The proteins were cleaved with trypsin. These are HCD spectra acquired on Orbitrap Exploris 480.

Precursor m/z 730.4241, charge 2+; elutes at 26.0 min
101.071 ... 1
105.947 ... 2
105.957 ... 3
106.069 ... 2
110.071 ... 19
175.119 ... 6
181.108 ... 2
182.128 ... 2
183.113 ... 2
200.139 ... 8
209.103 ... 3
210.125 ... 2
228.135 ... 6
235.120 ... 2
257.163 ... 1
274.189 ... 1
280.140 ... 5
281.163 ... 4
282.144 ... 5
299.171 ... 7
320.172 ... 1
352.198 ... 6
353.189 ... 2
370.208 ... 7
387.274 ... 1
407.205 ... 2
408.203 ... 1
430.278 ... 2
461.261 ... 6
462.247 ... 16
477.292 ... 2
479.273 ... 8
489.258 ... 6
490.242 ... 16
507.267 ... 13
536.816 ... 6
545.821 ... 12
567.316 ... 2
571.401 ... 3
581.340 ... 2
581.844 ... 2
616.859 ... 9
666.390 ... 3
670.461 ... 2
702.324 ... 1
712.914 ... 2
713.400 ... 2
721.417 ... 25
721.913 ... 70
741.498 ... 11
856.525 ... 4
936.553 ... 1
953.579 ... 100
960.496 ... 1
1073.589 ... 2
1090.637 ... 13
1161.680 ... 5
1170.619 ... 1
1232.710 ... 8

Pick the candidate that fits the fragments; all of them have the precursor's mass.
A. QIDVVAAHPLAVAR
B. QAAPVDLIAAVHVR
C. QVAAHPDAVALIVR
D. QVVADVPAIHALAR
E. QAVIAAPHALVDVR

QVAAHPDAVALIVR, listed as C. b and y ion matches: 2 for A, 3 for B, 20 for C, 7 for D and 6 for E.

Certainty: very high, 99%
Ions assigned: 953.58 (y9); 721.91 (precursor-NH3^2+); 721.42 (precursor-H2O^2+); 110.07 (imm(H)); 490.24 (b5-NH3); 507.27 (b5); 1090.64 (y10); 545.82 (y10^2+); 741.50 (y7); 616.86 (y12^2+); 200.14 (a2); 479.27 (a5); 1232.71 (y12); 299.17 (b3); 370.21 (b4); 175.12 (y1); 352.20 (b4-H2O); 489.26 (b5-H2O); 228.14 (b2); 536.82 (y10-H2O^2+); 1161.68 (y11); 280.14 (internal AAH); 282.14 (b3-NH3); 856.53 (y8); 281.16 (b3-H2O); 209.10 (internal AH); 666.39 (y13^2+); 477.29 (y9^2+); 181.11 (internal AH-CO); 567.32 (internal PDAVAL); 581.84 (y11^2+ isotope); 581.34 (y11^2+); 670.46 (y6); 235.12 (internal HP); 210.13 (b2-H2O); 936.55 (y9-NH3); 101.07 (a1); 702.32 (b7-NH3); 257.16 (y2-NH3); 387.27 (y3); 274.19 (y2); 960.50 (b10)